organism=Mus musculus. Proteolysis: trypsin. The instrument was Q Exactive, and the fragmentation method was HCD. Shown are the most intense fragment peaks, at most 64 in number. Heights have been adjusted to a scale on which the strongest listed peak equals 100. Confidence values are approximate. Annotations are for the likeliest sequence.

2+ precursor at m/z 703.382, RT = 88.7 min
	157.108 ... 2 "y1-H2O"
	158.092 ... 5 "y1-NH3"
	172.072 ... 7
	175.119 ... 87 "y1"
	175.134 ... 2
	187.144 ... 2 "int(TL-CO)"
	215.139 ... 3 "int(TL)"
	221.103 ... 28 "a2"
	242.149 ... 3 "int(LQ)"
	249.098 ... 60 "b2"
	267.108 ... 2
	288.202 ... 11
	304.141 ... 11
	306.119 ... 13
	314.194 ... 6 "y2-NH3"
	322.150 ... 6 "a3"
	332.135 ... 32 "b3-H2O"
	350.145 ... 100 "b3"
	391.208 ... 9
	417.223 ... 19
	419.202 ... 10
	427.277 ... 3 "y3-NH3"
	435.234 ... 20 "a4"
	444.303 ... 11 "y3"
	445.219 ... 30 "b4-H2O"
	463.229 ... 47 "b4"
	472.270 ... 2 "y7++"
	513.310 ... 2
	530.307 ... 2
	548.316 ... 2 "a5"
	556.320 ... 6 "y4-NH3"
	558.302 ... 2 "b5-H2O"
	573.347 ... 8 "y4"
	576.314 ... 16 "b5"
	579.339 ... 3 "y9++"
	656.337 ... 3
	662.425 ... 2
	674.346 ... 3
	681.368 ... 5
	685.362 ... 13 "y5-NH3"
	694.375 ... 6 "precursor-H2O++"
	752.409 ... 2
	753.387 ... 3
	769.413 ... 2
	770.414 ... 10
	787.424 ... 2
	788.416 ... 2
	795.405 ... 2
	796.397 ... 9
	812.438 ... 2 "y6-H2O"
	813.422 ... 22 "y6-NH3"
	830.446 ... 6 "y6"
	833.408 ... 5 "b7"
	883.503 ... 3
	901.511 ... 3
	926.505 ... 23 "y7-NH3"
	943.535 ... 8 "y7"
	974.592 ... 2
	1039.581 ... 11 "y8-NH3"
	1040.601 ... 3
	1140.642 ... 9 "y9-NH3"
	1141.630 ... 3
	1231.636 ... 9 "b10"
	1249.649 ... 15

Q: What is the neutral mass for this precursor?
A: The value is 1404.749 Da, the product of (m/z − 1.00728) and 2.

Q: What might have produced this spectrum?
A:
- [-17.0265]-QHTLLQEELRR	confident

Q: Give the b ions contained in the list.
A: b2, b3, b4, b5, b7 and b10.

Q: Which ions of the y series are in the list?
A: y1, y3, y4, y6, y7 and y9.

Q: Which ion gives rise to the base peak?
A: The ion b3 gives the peak at m/z 350.145; it corresponds to the first 3 residues (QHT), charge 1+.

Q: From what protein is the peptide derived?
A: Rho guanine nucleotide exchange factor 2 (Arhgef2, Q60875), residues 809 to 819.